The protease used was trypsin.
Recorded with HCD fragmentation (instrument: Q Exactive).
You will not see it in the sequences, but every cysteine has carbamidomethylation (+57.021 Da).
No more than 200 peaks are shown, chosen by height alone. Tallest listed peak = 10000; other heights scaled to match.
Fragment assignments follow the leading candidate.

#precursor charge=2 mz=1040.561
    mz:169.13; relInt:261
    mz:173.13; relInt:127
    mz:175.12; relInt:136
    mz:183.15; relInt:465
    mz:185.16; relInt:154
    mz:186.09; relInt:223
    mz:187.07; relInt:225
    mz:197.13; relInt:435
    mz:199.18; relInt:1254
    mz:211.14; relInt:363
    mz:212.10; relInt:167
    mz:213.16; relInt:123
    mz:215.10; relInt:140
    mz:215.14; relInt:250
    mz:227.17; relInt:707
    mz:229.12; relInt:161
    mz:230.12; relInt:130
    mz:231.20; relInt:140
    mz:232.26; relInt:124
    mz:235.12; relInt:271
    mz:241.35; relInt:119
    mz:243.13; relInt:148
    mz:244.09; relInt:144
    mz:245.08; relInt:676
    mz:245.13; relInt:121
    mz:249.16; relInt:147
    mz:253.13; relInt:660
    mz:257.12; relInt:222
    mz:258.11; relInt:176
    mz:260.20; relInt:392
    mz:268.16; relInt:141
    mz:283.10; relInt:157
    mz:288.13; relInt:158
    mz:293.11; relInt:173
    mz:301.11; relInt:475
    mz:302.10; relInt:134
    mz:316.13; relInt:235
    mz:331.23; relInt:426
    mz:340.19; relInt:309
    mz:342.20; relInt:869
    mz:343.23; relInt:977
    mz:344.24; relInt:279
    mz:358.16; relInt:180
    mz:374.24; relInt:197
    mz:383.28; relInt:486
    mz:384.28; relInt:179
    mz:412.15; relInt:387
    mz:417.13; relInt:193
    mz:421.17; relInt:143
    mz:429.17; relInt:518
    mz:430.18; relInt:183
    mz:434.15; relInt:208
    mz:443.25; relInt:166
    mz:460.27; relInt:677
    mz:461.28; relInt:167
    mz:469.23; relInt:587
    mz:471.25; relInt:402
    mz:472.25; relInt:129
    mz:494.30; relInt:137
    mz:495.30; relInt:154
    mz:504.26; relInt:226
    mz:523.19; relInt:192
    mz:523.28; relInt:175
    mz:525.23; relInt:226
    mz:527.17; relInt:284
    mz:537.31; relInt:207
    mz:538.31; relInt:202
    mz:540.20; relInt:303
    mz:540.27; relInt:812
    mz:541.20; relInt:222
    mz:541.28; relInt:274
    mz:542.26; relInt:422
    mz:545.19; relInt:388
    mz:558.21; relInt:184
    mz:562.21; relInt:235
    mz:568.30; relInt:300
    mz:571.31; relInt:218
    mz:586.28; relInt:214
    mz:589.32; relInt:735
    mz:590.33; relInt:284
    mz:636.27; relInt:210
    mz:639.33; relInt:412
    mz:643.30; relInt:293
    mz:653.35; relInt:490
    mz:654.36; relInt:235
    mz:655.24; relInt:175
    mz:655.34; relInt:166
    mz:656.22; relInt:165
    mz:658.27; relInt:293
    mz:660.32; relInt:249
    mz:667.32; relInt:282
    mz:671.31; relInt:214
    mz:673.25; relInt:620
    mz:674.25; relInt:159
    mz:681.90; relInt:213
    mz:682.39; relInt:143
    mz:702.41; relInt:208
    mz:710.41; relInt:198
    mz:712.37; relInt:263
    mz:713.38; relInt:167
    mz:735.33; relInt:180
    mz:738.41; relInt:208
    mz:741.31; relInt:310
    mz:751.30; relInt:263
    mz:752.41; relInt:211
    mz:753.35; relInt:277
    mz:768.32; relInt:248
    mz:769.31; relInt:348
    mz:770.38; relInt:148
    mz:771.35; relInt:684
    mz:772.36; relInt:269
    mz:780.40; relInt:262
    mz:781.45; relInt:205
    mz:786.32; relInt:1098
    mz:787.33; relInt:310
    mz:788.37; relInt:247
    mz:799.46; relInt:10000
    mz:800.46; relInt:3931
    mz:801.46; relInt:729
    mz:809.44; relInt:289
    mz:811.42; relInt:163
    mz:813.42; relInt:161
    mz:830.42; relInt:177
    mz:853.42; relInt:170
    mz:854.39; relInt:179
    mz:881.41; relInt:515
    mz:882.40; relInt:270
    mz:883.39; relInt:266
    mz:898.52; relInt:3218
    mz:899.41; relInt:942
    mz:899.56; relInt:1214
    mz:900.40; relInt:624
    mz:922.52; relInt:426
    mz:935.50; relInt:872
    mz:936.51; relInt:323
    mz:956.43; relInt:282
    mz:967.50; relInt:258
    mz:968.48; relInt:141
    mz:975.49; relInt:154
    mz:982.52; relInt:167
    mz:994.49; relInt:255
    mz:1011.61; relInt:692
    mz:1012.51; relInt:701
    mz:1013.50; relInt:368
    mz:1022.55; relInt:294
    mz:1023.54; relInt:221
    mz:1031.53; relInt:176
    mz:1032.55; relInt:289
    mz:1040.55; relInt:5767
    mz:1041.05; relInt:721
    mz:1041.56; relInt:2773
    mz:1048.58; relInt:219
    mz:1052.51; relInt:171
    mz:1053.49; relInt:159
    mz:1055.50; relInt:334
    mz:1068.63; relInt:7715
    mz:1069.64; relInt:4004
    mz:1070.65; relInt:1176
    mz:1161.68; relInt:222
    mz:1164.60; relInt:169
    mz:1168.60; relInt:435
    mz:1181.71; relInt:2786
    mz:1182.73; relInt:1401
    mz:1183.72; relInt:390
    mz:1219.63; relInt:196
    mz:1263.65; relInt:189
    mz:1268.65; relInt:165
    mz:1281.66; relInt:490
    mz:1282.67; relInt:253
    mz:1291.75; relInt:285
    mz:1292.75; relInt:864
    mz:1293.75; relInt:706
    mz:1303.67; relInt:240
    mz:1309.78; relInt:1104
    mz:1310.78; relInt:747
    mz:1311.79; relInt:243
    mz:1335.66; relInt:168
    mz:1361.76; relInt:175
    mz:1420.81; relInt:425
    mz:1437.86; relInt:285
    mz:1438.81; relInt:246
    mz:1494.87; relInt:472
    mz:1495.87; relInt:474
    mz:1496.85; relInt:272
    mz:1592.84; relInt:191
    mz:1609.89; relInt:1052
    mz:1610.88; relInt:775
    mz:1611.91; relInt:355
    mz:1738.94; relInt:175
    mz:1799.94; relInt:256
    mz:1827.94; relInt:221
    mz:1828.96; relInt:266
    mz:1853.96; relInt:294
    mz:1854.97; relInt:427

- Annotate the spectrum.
  260.20 [y2+]; 331.23 [y3+]; 460.27 [y4+]; 589.32 [y5+]; 702.41 [y6+]; 799.46 [y7+]; 898.52 [y8+]; 1011.61 [y9+]; 1068.63 [y10+]; 1181.71 [y11+]; 1309.78 [y12+]; 1437.86 [y13+]; 1494.87 [y14+]; 1609.89 [y15+]; 1738.94 [y16+]; 1853.96 [y17+]; 227.17 [b2+]; 342.20 [b3+]; 471.25 [b4+]; 586.28 [b5+]; 643.30 [b6+]; 771.35 [b7+]; 899.41 [b8+]; 1012.51 [b9+]; 1281.66 [b12+]; 443.25 [y4-NH3+]; 571.31 [y5-H2O+]; 781.45 [y7-H2O+]; 1291.75 [y12-H2O+]; 1292.75 [y12-NH3+]; 1420.81 [y13-NH3+]; 710.41 [y13-H2O++]; 1592.84 [y15-NH3+]; 975.49 [y18-NH3++]; 753.35 [b7-H2O+]; 881.41 [b8-H2O+]; 994.49 [b9-H2O+]; 1164.60 [b11-H2O+]; 1263.65 [b12-H2O+]; 199.18 [a2+]; 169.13 [int(VP-CO)]; 183.15 [int(PI-CO)]; 186.09 [int(GQ)]; 197.13 [int(VP)]; 211.14 [int(PI)]; 215.14 [int(IE-CO)]; 229.12 [int(ID)]; 243.13 [int(IE)]; 245.08 [int(DE)]; 257.12 [int(QQ)]; 301.11 [int(N(+0.98)GQ)]; 302.10 [int(EN(+0.98)G)]; 340.19 [int(PIE)]; 358.16 [int(IDE)]; 417.13 [int(DEN(+0.98)G)]; 429.17 [int(N(+0.98)GQQ)]; 469.23 [int(PIEE)]; 540.27 [int(PIEEA)]; 653.35 [int(PIEEAL)]; 430.18 [int(N(+0.98)GQQ) isotope]; 472.25 [b4+ isotope]; 541.28 [int(PIEEA) isotope]; 590.33 [y5+ isotope]; 654.36 [int(PIEEAL) isotope]; 772.36 [b7+ isotope]; 800.46 [y7+ isotope]; 801.46 [y7+ 2nd isotope]; 882.40 [b8-H2O+ isotope]; 1069.64 [y10+ isotope]; 1070.65 [y10+ 2nd isotope]; 1282.67 [b12+ isotope]; 1293.75 [y12-NH3+ isotope]; 1310.78 [y12+ isotope]; 1495.87 [y14+ isotope]; 1610.88 [y15+ isotope]; 1854.97 [y17+ isotope]

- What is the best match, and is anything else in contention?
  LIDEN(+0.98)GQQIGIVPIEEALK
Estimated confidence: confident
Lower-ranked matches: none in contention